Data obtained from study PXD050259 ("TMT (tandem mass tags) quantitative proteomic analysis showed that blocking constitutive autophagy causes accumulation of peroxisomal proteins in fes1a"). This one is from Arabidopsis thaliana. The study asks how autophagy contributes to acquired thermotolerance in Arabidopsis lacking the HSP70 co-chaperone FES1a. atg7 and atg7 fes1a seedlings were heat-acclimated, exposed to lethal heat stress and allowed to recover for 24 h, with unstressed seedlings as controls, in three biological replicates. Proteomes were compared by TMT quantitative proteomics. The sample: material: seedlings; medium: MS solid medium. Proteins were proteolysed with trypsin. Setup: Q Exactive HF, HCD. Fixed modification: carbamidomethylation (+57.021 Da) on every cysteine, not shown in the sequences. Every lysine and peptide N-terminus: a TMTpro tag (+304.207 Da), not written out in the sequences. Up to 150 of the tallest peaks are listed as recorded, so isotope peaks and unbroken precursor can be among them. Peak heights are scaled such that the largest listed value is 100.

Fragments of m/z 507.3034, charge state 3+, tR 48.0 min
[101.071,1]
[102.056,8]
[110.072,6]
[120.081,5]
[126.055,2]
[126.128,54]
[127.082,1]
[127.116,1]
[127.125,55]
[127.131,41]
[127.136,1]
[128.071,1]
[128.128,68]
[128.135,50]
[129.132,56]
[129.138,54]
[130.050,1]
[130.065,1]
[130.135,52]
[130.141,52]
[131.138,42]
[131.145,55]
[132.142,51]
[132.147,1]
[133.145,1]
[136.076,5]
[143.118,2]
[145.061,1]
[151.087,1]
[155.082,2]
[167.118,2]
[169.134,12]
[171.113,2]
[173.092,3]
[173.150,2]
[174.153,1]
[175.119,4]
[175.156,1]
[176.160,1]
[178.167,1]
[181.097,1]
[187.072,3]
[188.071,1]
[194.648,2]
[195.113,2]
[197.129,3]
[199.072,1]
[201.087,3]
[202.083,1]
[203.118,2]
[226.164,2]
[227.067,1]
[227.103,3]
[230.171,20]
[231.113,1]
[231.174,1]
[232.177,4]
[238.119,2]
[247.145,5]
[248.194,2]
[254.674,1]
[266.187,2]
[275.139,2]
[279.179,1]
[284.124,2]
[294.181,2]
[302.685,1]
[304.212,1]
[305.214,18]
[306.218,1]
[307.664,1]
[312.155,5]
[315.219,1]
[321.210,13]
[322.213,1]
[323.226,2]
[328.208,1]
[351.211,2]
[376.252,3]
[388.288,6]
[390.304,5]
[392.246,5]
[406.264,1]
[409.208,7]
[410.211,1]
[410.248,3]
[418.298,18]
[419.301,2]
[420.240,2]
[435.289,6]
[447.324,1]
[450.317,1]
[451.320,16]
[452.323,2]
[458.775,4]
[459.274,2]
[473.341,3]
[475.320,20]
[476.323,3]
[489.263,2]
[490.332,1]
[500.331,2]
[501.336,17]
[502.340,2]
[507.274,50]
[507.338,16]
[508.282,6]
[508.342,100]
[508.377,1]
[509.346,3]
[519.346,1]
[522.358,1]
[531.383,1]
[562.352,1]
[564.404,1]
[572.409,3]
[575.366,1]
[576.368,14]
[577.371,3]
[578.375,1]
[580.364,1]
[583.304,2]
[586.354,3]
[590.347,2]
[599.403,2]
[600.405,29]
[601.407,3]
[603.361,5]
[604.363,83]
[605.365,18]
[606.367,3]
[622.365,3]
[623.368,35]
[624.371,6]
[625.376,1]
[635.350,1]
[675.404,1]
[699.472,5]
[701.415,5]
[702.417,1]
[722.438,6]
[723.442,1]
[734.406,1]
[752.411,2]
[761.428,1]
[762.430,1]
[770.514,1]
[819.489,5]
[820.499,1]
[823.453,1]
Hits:
1. LGEPPVDGK (99%)
Precursor mass error: -1.3 ppm | Share of listed intensity explained: 70% | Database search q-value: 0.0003 | Observed mass: 1518.888 Da
Annotated peaks:
102.056  imm E
126.128  tag reporter
127.125  tag reporter
127.131  tag reporter
127.136  tag reporter
128.128  tag reporter
128.135  tag reporter
129.132  tag reporter
129.138  tag reporter
130.135  tag reporter
130.141  tag reporter
131.138  tag reporter
131.145  tag reporter
132.142  tag reporter
132.147  tag reporter
133.145  tag reporter
167.118  internal PP-CO
169.134  internal PV-CO
187.072  internal GE
195.113  internal PP
197.129  internal PV
226.164  y1(2+)
227.103  internal EP
254.674  y2(2+)
284.124  internal GEP
294.181  internal PPV
305.214  cleaved tag
306.218  cleaved tag isotope
312.155  internal PVD
390.304  a1
409.208  internal PPVD
410.211  internal PPVD isotope
410.248  y5(2+)
418.298  b1
419.301  b1 isotope
447.324  a2
451.320  y1
452.323  y1 isotope
458.775  y6(2+)
459.274  y6(2+) isotope
475.320  b2
476.323  b2 isotope
490.332  y2-H2O
576.368  a3
577.371  a3 isotope
578.375  a3 2nd isotope
586.354  b3-H2O
604.363  b3
605.365  b3 isotope
606.367  b3 2nd isotope
623.368  y3
624.371  y3 isotope
625.376  y3 2nd isotope
701.415  b4
702.417  b4 isotope
722.438  y4
723.442  y4 isotope
819.489  y5
820.499  y5 isotope